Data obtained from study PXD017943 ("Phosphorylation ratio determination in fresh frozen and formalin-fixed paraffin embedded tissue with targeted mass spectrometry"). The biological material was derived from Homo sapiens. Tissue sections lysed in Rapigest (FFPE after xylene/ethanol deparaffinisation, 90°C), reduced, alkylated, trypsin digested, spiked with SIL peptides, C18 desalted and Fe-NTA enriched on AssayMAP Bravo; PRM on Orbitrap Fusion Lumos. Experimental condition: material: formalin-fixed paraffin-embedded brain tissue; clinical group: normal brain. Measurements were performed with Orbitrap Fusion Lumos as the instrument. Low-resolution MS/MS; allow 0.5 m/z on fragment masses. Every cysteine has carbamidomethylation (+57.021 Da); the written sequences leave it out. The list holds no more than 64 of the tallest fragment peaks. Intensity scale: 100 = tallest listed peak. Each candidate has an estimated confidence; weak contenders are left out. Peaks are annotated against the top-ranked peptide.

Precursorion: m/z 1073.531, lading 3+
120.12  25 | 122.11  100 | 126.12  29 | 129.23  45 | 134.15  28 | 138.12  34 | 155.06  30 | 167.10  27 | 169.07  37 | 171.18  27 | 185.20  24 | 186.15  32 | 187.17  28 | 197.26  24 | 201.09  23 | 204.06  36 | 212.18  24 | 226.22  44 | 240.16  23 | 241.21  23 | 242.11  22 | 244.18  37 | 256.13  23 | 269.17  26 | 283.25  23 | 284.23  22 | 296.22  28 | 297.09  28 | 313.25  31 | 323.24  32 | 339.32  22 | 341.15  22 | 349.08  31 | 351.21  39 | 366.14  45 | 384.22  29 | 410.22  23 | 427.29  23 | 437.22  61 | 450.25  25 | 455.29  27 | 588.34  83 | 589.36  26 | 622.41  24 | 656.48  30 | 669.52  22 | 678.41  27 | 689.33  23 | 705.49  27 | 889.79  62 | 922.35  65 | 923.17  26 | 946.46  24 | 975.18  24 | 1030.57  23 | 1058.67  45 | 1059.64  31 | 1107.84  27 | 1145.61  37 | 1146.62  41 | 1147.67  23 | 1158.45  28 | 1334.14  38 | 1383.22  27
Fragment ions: -
Likeliest peptide: no confident match